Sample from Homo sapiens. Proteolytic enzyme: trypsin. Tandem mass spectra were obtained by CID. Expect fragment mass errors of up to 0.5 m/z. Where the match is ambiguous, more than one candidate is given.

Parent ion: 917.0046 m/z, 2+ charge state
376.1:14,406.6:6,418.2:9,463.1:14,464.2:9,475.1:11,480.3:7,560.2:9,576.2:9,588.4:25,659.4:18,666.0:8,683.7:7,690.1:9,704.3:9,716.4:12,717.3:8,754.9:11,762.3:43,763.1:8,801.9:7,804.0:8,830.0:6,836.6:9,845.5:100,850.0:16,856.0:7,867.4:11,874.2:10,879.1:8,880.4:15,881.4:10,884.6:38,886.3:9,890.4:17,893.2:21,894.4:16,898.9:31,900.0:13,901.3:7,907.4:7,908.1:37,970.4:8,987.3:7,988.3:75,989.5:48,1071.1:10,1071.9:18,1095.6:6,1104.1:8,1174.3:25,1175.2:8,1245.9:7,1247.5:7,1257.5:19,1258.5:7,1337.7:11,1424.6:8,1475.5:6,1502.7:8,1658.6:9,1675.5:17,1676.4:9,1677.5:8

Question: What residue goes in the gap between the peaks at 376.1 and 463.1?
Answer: The gap amounts to 87.0; the matching residue is serine (S) at residue mass 87.0.

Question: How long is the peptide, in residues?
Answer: Its length is 14 residues.

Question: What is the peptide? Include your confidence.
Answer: (+229.16)-TSGLAGEPEGELSK(+229.16) (99%)

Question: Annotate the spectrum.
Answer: 376.1 (y1+) | 463.1 (y2+) | 576.2 (y3+) | 762.3 (y5+) | 988.3 (y7+) | 1174.3 (y9+) | 1502.7 (y13+) | 418.2 (b2+) | 475.1 (b3+) | 588.4 (b4+) | 659.4 (b5+) | 716.4 (b6+) | 845.5 (b7+) | 1257.5 (b11+) | 874.2 (y6-NH3+) | 970.4 (y7-H2O+) | 560.2 (a4+) | 908.1 (prec-H2O++) | 763.1 (y5+ M+1) | 989.5 (y7+ M+1) | 1175.2 (y9+ M+1) | 1258.5 (b11+ M+1)

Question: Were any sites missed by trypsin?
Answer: No, none.

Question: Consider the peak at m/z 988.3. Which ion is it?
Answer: mz=988.3; ion=y7+; description=the last 7 residues (PEGELSK), charge 1+

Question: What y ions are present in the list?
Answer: y1, y2, y3, y5, y7, y9 and y13.